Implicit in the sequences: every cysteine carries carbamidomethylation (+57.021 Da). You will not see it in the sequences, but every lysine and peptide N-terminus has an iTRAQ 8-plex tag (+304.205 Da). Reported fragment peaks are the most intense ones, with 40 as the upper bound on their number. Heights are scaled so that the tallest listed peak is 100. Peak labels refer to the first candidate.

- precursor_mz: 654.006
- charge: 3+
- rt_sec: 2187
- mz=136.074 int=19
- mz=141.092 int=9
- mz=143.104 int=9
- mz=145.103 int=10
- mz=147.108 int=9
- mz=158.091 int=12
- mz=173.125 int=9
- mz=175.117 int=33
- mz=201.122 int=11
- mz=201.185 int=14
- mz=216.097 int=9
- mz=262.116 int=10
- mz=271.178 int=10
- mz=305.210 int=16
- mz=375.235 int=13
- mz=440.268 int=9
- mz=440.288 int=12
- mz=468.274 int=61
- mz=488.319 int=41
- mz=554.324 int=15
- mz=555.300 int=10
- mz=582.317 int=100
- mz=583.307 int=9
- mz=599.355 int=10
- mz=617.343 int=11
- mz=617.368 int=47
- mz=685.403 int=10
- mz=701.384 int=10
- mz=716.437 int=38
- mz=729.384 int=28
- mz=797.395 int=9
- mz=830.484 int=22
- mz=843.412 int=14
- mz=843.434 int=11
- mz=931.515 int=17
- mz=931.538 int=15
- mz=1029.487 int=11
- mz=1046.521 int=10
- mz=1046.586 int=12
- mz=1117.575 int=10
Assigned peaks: y1+ +R at 175.117; y3+ +SL at 375.235; y4+ +L at 488.319; y5+ +E at 617.368; y6+ +V at 716.437; y7+ +N at 830.484; y8+ +T at 931.515; y10+ +AD at 1117.575; b1+ +Y at 468.274; b2+ +N at 582.317; b3+ +F at 729.384; b4+ +N at 843.434; b6+ +AD at 1029.487; y1-NH3+ at 158.091; y2-NH3+ at 271.178; y5-H2O+ at 599.355; a1+ at 440.288; a2+ at 554.324; a3+ at 701.384; int. LS at 201.122; int. TN at 216.097; int. NF at 262.116; immonium Y at 136.074; intact tag at 305.210
Match: YNFNADTNVELSLR
Match confidence: 99%
Calculated monoisotopic mass: 1959.0005 Da
Cleavages seen: 11 of 13
Species: Felis catus
Observed mass: 1958.996 Da
Order not shown by the fragments: A5-D6, S12-L13

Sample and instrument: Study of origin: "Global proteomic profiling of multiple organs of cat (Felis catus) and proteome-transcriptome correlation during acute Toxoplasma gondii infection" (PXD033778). The origin of the sample is Felis catus. enzyme=trypsin. Spectra from TripleTOF 5600.